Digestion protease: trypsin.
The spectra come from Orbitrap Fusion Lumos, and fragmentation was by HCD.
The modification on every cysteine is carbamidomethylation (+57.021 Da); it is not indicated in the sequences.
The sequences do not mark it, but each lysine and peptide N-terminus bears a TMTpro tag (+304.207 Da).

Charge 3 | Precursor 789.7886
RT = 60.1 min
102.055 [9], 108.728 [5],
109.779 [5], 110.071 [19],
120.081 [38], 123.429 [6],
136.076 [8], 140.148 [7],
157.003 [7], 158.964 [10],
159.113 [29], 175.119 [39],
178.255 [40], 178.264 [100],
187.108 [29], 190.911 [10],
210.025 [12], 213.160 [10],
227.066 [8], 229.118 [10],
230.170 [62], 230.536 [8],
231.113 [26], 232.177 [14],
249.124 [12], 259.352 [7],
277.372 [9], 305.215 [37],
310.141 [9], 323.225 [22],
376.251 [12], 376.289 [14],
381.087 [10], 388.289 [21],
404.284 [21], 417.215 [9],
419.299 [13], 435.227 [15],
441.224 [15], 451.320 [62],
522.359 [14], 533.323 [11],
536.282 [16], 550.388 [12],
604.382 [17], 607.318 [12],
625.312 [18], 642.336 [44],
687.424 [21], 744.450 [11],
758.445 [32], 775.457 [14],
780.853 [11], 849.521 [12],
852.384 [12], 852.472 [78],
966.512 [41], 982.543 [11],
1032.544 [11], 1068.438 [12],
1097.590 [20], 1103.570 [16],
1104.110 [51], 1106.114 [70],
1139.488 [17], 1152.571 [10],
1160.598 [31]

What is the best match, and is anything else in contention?
VEELKGHNPLPSPWR
Confidence in the match: very high, 99%

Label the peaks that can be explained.
102.055 (immonium E), 110.071 (immonium H), 175.119 (y1), 305.215 (tag ion), 376.289 (a1), 404.284 (b1), 441.224 (y3-NH3), 533.323 (b2), 604.382 (b5 2+), 625.312 (y5-NH3), 642.336 (y5), 758.445 (b8 2+), 775.457 (b4), 852.472 (y7), 966.512 (y8), 982.543 (y14 2+), 1103.570 (y9), 1160.598 (y10)